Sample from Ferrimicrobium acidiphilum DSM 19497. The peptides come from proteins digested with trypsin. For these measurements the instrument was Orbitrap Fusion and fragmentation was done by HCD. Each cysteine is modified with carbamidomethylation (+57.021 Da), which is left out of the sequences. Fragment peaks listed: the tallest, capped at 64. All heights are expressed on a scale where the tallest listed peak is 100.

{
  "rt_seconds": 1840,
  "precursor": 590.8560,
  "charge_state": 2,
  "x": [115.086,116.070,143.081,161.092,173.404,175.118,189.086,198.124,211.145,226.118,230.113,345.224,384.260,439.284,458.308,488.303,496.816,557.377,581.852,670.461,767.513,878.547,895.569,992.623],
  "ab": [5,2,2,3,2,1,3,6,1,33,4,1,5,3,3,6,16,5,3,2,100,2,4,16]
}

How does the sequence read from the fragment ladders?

Since the precursor at m/z 590.8560 has charge 2+, its neutral mass is 1179.697 Da.

The y ions, taken from the C-terminus, build up from water plus a proton (19.018):
y1 175.118: +156.100 = R
y3 345.224: +170.106 = a mass that would fit A + V, or G + L/I
y4 458.308: +113.084 = L/I
y5 557.377: +99.069 = V
y6 670.461: +113.084 = L/I
y7 767.513: +97.052 = P
y8 895.569: +128.056 = Q
y9 992.623: +97.054 = P
MH+ exceeds the last y ion by 188.08, corresponding to a mass that would fit G + M, or S + T

So far the sequence reads <gap 188.08>PQPLVL<gap 170.106>R, with masses in place of the unread parts. L = Leu or Ile.

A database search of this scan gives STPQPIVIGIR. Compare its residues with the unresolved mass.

Gap 188.08 -> ST (188.080)
Gap 170.106 -> GI (170.106)
Peptide mass: 1179.698 Da (calculated).

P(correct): 99%
What each peak is:
- 175.12: y1
- 345.22: y3
- 458.31: y4
- 557.38: y5
- 670.46: y6
- 767.51: y7
- 384.26: y7^2+
- 895.57: y8
- 992.62: y9
- 496.82: y9^2+
- 189.09: b2
- 878.55: y8-NH3
- 488.30: y9-NH3^2+
- 161.09: a2
- 581.85: parent-H2O^2+
- 198.12: internal PQ-CO
- 211.15: internal PI
- 226.12: internal PQ